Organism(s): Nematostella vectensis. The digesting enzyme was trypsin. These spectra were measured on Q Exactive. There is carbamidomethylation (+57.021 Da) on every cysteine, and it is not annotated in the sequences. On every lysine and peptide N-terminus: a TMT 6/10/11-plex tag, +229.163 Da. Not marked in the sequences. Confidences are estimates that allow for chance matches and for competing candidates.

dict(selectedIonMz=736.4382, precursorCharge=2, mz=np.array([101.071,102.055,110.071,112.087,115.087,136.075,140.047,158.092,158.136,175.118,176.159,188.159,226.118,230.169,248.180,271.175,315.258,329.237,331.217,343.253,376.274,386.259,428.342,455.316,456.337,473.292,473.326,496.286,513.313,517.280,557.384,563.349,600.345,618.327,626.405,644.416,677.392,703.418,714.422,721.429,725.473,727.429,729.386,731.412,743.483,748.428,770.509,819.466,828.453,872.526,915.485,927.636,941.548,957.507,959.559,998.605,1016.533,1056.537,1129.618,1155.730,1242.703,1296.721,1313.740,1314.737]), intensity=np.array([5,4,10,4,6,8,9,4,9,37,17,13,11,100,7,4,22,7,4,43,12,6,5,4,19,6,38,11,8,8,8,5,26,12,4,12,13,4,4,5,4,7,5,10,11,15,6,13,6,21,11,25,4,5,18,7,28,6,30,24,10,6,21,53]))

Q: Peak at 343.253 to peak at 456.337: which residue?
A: Gap: 113.084 | Match: leucine or isoleucine (L/I) | Residue mass: 113.084

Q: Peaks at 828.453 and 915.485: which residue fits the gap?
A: A difference of 87.032 is observed; it matches serine (S), residue mass 87.032.

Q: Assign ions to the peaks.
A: y1 at 175.118, y4 at 513.313, y5 at 600.345, y6 at 729.386, y7 at 828.453, y8 at 915.485, y9 at 1016.533, y10 at 1129.618, b1 at 343.253, b2 at 456.337, b3 at 557.384, b4 at 644.416, b5 at 743.483, b6 at 872.526, b7 at 959.559, y1-17 at 158.092, y2-17 at 271.175, y4-17 at 496.286, b4-18 at 626.405, b5-18 at 725.473, b7-18 at 941.548, a1 at 315.258, a2 at 428.342, p-18^2+ at 727.429, imm(Q) at 101.071, imm(E) at 102.055, imm(R-17) at 112.087, tag ion at 230.169

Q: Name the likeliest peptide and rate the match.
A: LITSVESPQLR 99%

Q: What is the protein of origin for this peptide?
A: Serine/threonine-protein phosphatase 6 regulatory subunit 3 (NEMVEDRAFT_v1g175233, A7SX83), residues 169 to 179.